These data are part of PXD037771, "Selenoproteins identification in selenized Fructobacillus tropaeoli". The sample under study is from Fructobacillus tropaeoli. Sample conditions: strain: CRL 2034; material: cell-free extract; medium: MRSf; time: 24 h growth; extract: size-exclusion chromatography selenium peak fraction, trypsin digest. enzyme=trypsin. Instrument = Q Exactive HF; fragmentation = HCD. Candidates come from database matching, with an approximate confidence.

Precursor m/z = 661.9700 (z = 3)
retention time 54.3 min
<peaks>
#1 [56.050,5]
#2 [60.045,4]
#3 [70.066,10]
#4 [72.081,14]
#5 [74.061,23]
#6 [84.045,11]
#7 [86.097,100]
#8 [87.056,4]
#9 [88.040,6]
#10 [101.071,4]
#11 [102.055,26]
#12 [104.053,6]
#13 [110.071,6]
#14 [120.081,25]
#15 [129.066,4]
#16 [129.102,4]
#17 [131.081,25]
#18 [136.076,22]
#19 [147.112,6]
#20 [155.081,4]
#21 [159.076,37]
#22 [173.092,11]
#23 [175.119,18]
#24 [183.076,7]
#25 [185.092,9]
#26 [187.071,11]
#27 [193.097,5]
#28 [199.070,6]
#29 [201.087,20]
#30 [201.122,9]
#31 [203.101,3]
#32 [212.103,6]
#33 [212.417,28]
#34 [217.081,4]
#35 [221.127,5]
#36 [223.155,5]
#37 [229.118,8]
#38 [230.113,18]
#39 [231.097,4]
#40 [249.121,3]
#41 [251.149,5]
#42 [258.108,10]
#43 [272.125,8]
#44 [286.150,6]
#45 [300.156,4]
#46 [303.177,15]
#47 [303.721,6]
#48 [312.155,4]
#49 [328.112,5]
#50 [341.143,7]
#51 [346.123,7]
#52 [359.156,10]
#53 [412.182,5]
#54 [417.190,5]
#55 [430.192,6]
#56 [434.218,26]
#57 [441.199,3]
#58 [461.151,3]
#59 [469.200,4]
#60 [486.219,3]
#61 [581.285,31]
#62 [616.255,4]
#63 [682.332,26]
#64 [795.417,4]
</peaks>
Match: SAAEAGELDTEDLTFMQR - secure, 99%
Elemental formula: C82H130N22O33S
Calculated mass: 1982.8891 Da
Precursor error: -0.5 ppm
Bond coverage: 11 of 17
Protein match: Transporter (FTRO_0060930, A0A3F3H238)
Organism: Fructobacillus tropaeoli
Observed mass: 1982.888 Da
Order not shown by the fragments: S1-A2, G6-E7, L8-D12
Labelled peaks:
mz,ion
60.045,a1
74.061,Imm-T
84.045,Imm-E-H2O
86.097,Imm-L/I
88.040,Imm-D
101.071,Imm-Q
102.055,Imm-E
104.053,Imm-M
120.081,Imm-F
129.066,AG internal
131.081,a2
159.076,b2
173.092,AE-CO internal
175.119,y1
183.076,AE-H2O internal
187.071,GE internal
199.070,DT-H2O internal
201.087,AE internal
201.122,LD-CO internal
203.101,TE-CO internal
212.103,b3-H2O
217.081,DT internal
221.127,TF-CO internal
229.118,LD internal
230.113,b3
231.097,TE internal
249.121,TF internal
258.108,EAG internal
272.125,AAE internal
286.150,y2-NH3
300.156,GEL internal
303.177,y2
328.112,DTE-H2O internal
341.143,b4-H2O
346.123,DTE internal
359.156,b4
412.182,b5-H2O
417.190,y3-NH3
430.192,b5
434.218,y3
461.151,DTED internal
469.200,b6-H2O
581.285,y4
616.255,b7
682.332,y5
795.417,y6